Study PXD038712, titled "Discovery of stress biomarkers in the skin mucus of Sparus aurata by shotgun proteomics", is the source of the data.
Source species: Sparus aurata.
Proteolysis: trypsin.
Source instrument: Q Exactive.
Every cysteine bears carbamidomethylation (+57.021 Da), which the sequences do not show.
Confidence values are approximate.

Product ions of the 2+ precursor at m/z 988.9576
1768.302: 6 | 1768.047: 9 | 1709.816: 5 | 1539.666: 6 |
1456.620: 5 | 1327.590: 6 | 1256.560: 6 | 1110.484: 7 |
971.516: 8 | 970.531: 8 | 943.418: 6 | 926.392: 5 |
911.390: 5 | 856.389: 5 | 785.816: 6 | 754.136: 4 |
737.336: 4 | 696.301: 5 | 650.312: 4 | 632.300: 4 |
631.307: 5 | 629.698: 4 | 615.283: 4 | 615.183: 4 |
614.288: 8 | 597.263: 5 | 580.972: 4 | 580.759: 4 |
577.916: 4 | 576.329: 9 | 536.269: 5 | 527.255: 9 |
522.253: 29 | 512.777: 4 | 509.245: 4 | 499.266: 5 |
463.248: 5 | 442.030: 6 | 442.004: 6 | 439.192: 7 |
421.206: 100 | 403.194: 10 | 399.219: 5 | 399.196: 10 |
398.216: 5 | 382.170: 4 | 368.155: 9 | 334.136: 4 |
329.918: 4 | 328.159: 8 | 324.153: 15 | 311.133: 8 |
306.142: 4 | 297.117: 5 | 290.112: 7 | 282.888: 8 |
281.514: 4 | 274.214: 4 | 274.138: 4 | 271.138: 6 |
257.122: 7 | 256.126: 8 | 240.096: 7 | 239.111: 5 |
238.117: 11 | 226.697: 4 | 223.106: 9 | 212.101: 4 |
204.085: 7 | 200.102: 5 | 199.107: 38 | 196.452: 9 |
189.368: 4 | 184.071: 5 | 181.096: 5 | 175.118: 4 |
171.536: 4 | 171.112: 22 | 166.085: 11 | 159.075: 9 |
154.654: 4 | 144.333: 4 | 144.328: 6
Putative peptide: AAQQGASSGGQGQQAQTPTGF, 99%
Elemental formula: C80H125N27O32
Monoisotopic mass: 1975.8984 Da
Share of listed intensity explained: 59%
Protein's organism: Sparus aurata
Precursor neutral mass: 1975.901 Da
Ions assigned:
ion	m/z
y4	421.21
int(TP)	199.11
y5	522.25
int(TP-CO)	171.11
y3	324.15
y1	166.09
int(PTG-H2O)	238.12
b4	399.20
y4-H2O	403.19
y2	223.11
b6	527.26
int(AS)	159.08
b7	614.29
int(PTG)	256.13
int(AQQ)	328.16
b5-NH3	439.19
b13-H2O	1110.48
int(QQ)	257.12
b17-NH3	1539.67
b15	1327.59
b3	271.14
b11	943.42
b14	1256.56
int(TP-H2O)	181.10
b11-NH3	926.39
b7-NH3	597.26
int(AQ)	200.10
y6-H2O	632.30
y6	650.31
b4-NH3	382.17
b6-H2O	509.25
y3-H2O	306.14